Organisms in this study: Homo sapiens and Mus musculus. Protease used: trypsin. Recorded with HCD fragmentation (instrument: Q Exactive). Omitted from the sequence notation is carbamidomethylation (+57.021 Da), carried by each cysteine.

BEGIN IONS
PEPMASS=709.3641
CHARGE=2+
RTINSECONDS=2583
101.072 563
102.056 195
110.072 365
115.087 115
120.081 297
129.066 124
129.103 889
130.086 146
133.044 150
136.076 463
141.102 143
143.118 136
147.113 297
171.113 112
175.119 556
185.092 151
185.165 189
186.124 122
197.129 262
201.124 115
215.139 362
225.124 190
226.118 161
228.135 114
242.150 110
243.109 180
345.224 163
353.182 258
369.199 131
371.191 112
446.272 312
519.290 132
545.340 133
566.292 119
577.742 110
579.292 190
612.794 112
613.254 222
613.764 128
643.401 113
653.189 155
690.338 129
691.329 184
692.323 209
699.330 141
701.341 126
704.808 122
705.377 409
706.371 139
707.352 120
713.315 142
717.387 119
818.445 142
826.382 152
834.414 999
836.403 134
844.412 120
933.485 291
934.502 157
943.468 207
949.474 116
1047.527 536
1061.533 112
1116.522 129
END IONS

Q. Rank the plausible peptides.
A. ELQNVECVTAVR (strong, 90%)

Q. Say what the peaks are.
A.
- 175.119: y1+ +R
- 345.224: y3+ +AV
- 446.272: y4+ +T
- 545.340: y5+ +V
- 705.377: y6+ +C
- 353.182: y6++
- 834.414: y7+ +E
- 933.485: y8+ +V
- 1047.527: y9+ +N
- 371.191: b3+ +ELQ
- 579.292: y10-H2O++
- 225.124: b2-H2O+
- 566.292: b5-H2O+
- 102.056: a1+
- 215.139: a2+
- 101.072: imm. Q
- 133.044: imm. C(cam)

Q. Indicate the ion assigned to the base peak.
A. m/z 834.414: y7+, the last 7 residues (ECVTAVR), charge 1+.